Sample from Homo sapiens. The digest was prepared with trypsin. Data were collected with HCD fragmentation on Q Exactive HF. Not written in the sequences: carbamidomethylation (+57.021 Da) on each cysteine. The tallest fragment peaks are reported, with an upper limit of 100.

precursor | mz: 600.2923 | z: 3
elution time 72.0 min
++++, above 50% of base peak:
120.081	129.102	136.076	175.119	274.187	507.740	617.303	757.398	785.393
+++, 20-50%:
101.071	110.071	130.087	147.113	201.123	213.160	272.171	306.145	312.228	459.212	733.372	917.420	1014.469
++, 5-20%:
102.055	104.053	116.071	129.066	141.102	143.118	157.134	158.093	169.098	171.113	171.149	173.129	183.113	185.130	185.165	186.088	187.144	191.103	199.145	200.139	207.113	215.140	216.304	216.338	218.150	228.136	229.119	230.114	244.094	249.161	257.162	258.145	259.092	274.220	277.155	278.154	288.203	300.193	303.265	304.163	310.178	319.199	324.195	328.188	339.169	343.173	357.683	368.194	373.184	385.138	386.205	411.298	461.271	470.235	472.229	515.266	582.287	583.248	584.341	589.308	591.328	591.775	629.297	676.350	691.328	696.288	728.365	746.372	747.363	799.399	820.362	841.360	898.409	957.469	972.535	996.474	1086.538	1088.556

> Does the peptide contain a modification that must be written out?
The answer is no.

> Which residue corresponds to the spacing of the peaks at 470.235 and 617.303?
The spacing of 147.068 matches phenylalanine (F), whose residue mass is 147.068.

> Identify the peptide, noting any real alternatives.
RSEPFPAPPEDDAATAK (confidence 0.99)

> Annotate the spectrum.
| m/z | ion |
|---|---|
| 147.113 | y1 |
| 218.150 | y2 |
| 319.199 | y3 |
| 461.271 | y5 |
| 691.328 | y7 |
| 820.362 | y8 |
| 917.420 | y9 |
| 459.212 | y9^2+ |
| 1014.469 | y10 |
| 507.740 | y10^2+ |
| 591.775 | y12^2+ |
| 373.184 | b3 |
| 470.235 | b4 |
| 617.303 | b5 |
| 357.683 | b6^2+ |
| 785.393 | b7 |
| 129.102 | y1-H2O |
| 130.087 | y1-NH3 |
| 200.139 | y2-H2O |
| 201.123 | y2-NH3 |
| 996.474 | y10-H2O |
| 589.308 | a5 |
| 757.398 | a7 |
| 102.055 | Imm-E |
| 120.081 | Imm-F |

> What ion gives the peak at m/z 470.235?
Assignment for m/z 470.235: b4, i.e. the first 4 residues (RSEP), charge 1+.

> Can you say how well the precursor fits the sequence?
Since the calculated m/z is 600.2917, the error works out to +1.0 ppm.

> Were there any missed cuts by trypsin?
Missed sites: 1, after R1.

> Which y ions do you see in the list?
y1, y2, y3, y5, y7, y8, y9, y10 and y12.